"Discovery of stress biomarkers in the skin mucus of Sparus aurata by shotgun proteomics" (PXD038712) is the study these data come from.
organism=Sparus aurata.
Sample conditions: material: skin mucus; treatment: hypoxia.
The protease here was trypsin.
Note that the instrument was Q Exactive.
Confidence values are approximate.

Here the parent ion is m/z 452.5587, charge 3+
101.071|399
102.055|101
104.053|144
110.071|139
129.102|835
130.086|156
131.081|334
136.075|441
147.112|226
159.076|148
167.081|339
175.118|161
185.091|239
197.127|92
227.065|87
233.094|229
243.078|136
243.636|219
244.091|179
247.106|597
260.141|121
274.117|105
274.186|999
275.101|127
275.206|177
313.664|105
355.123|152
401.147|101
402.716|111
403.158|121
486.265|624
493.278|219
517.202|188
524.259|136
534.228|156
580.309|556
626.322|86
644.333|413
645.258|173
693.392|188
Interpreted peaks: 101.071 = a1 | 104.053 = M immonium | 129.102 = y1-H2O | 130.086 = y1-NH3 | 136.075 = Y immonium | 147.112 = y1 | 274.117 = b2-H2O | 275.101 = b2-NH3 | 275.206 = y2 | 402.716 = y7-NH3 2+ | 403.158 = b3-NH3 | 493.278 = y4 | 517.202 = b4-H2O | 524.259 = y9-NH3 2+ | 580.309 = y5 | 645.258 = b5-H2O | 693.392 = y6
Best hit: QYQDQLSSMKK (almost certain, 99%)
Mods: none; Elemental formula: C57H94N16O20S; Calculated mass: 1354.6551 Da; Error: -0.6 ppm; Backbone bonds with an ion: 5 of 10; From protein: POF1B helix-loop-helix domain-containing protein (pof1b, A0A671VND1); Residues: 212-222; Precursor neutral mass: 1354.654 Da; Stretches of unproven order: Q1-Q5, S8-M9